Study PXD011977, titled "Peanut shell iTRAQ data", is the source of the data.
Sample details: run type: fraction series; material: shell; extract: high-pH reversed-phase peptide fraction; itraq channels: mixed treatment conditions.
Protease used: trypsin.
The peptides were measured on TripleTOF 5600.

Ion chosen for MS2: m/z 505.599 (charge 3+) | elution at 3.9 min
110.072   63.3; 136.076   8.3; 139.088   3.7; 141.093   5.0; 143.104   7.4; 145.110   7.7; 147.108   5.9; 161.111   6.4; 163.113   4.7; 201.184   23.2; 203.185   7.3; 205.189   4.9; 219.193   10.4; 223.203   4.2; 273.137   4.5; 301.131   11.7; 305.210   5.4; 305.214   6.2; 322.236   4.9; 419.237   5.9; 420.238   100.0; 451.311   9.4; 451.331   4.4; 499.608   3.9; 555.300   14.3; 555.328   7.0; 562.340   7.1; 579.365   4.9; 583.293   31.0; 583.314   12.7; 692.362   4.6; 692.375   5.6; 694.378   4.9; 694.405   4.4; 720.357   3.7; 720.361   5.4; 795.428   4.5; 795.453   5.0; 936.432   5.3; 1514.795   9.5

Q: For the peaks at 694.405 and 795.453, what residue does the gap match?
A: The gap amounts to 101.048; the matching residue is threonine (T) at residue mass 101.048.

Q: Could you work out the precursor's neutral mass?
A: Take the m/z, subtract 1.00728, multiply what remains by 3, and you get 1513.775 Da.

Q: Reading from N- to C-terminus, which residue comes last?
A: Lysine (K)

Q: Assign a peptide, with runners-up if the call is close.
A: [+304.2054]-DYHTDQK[+304.2054]
Conf.: near certain, 99%

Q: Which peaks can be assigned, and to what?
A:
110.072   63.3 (imm(H)); 136.076   8.3 (imm(Y)); 139.088   3.7 (unknown); 141.093   5.0 (unknown); 143.104   7.4 (unknown); 145.110   7.7 (unknown); 147.108   5.9 (unknown); 161.111   6.4 (unknown); 163.113   4.7 (unknown); 201.184   23.2 (unknown); 203.185   7.3 (unknown); 205.189   4.9 (unknown); 219.193   10.4 (unknown); 223.203   4.2 (unknown); 273.137   4.5 (unknown); 301.131   11.7 (unknown); 305.210   5.4 (intact tag); 305.214   6.2 (unknown); 322.236   4.9 (unknown); 419.237   5.9 (unknown); 420.238   100.0 (b1); 451.311   9.4 (y1); 451.331   4.4 (unknown); 499.608   3.9 (p-H2O+++); 555.300   14.3 (a2); 555.328   7.0 (unknown); 562.340   7.1 (y2-NH3); 579.365   4.9 (unknown); 583.293   31.0 (b2); 583.314   12.7 (unknown); 692.362   4.6 (a3); 692.375   5.6 (unknown); 694.378   4.9 (unknown); 694.405   4.4 (y3); 720.357   3.7 (unknown); 720.361   5.4 (b3); 795.428   4.5 (unknown); 795.453   5.0 (y4); 936.432   5.3 (b5); 1514.795   9.5 (p)

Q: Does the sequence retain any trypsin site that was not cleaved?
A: No site was missed.